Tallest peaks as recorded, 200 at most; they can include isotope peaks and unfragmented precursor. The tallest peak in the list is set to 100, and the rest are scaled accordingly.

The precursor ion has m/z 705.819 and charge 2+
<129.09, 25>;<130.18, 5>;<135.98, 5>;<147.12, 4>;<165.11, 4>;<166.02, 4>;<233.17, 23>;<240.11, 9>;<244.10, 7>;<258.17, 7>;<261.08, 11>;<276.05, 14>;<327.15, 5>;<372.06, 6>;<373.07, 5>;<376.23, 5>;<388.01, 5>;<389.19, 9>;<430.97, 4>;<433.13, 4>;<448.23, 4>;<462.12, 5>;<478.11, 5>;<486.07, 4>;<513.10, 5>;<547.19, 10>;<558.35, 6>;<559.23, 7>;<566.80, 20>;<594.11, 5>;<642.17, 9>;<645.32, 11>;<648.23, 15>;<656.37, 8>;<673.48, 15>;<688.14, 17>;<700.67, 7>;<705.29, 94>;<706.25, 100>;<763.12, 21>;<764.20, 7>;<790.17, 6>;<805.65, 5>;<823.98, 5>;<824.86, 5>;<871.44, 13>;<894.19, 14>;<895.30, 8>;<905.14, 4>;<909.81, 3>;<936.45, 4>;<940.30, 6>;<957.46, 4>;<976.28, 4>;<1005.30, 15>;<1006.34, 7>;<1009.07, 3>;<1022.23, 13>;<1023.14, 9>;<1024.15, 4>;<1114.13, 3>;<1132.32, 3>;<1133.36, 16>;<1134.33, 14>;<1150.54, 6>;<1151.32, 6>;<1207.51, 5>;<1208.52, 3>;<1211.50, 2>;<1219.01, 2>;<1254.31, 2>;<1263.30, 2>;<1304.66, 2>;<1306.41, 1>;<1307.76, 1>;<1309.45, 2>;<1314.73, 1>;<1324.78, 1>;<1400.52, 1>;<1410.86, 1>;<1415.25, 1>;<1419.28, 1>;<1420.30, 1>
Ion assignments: 129.09 = y1-H2O; 147.12 = y1; 233.17 = a2; 261.08 = b2; 372.06 = b3-NH3; 389.19 = b3; 433.13 = y4; 547.19 = y5; 648.23 = y6 or b5; 763.12 = y7; 764.20 = y7 13C; 894.19 = y8; 895.30 = y8 13C; 1022.23 = y9; 1023.14 = y9 13C; 1132.32 = y10-H2O; 1150.54 = y10; 1207.51 = b10; 1208.52 = b10 13C
Best candidate: IFQQMDTNNDGK
Est. probability: 0.99
Modified residues: none | Molecular formula: C58H91N17O22S | Share of listed intensity explained: 26% | Bond coverage: 8 of 11 | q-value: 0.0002 | Precursor neutral mass: 1409.623 Da | Stretches of unproven order: I1-F2, D6-T7, N9-D10

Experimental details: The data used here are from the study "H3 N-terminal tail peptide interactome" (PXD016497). Taxonomy: Xenopus laevis. The study asks why the histone variant H3.3, and in particular its serine 31, is required for Xenopus gastrulation. Biotinylated H3.3 N-terminal tail peptides (wild type, S31A, phospho-mimic S31D) were used as baits in pull-downs from interphase or mitotic Xenopus egg extracts to identify proteins attracted or repelled by the S31 change. Conditions of this sample: material: egg extract; extract: biotinylated H3.3 N-terminal tail peptide pull-down, streptavidin beads. The protease used was trypsin. Measured on Orbitrap Fusion (HCD). Fragment masses are of low resolution, good to about 0.5 m/z.